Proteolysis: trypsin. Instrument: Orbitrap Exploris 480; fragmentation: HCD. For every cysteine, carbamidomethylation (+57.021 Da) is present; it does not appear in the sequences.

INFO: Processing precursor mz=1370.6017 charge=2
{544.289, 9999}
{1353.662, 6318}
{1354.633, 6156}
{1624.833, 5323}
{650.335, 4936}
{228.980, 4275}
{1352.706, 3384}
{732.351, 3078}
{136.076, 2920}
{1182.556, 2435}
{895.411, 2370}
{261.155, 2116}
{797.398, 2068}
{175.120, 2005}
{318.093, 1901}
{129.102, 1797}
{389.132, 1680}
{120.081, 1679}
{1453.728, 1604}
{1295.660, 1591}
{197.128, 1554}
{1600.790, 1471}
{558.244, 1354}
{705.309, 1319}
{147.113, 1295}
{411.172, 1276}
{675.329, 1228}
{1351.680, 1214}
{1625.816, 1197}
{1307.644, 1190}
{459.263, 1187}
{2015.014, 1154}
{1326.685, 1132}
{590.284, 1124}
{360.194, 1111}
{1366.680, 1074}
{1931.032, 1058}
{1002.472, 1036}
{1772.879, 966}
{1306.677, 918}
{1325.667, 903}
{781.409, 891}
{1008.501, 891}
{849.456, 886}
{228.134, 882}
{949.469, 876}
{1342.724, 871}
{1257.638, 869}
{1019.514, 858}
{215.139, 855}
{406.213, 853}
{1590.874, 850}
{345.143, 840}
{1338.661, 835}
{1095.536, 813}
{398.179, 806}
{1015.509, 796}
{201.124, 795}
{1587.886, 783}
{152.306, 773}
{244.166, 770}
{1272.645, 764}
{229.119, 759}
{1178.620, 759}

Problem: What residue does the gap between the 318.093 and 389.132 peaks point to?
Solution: gap=71.039; residue=alanine (A); residue mass=71.037

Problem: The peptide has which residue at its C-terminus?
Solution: That is lysine (K).

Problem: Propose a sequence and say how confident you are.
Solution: DSDAVGM(+15.99)M(+15.99)ETAFSALSSIYGMPWNK, probability 99%

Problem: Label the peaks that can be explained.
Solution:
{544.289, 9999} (y4)
{1353.662, 6318} (?)
{1354.633, 6156} (?)
{1624.833, 5323} (?)
{650.335, 4936} (?)
{228.980, 4275} (?)
{1352.706, 3384} (?)
{732.351, 3078} (y6)
{136.076, 2920} (imm(Y))
{1182.556, 2435} (y10)
{895.411, 2370} (y7)
{261.155, 2116} (y2)
{797.398, 2068} (?)
{175.120, 2005} (?)
{318.093, 1901} (b3)
{129.102, 1797} (y1-H2O)
{389.132, 1680} (b4)
{120.081, 1679} (imm(F))
{1453.728, 1604} (y13)
{1295.660, 1591} (y11)
{197.128, 1554} (?)
{1600.790, 1471} (y14)
{558.244, 1354} (?)
{705.309, 1319} (?)
{147.113, 1295} (y1)
{411.172, 1276} (?)
{675.329, 1228} (y5)
{1351.680, 1214} (?)
{1625.816, 1197} (?)
{1307.644, 1190} (?)
{459.263, 1187} (?)
{2015.014, 1154} (?)
{1326.685, 1132} (?)
{590.284, 1124} (?)
{360.194, 1111} (?)
{1366.680, 1074} (y12)
{1931.032, 1058} (?)
{1002.472, 1036} (?)
{1772.879, 966} (y16)
{1306.677, 918} (?)
{1325.667, 903} (?)
{781.409, 891} (?)
{1008.501, 891} (y8)
{849.456, 886} (?)
{228.134, 882} (int. AVG)
{949.469, 876} (?)
{1342.724, 871} (?)
{1257.638, 869} (?)
{1019.514, 858} (?)
{215.139, 855} (?)
{406.213, 853} (?)
{1590.874, 850} (?)
{345.143, 840} (?)
{1338.661, 835} (?)
{1095.536, 813} (y9)
{398.179, 806} (?)
{1015.509, 796} (?)
{201.124, 795} (?)
{1587.886, 783} (?)
{152.306, 773} (?)
{244.166, 770} (?)
{1272.645, 764} (?)
{229.119, 759} (?)
{1178.620, 759} (?)

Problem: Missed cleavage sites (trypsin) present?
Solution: Missed sites: 0.

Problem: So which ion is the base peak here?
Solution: m/z 544.289 corresponds to y4, i.e. the last 4 residues (PWNK), charge 1+.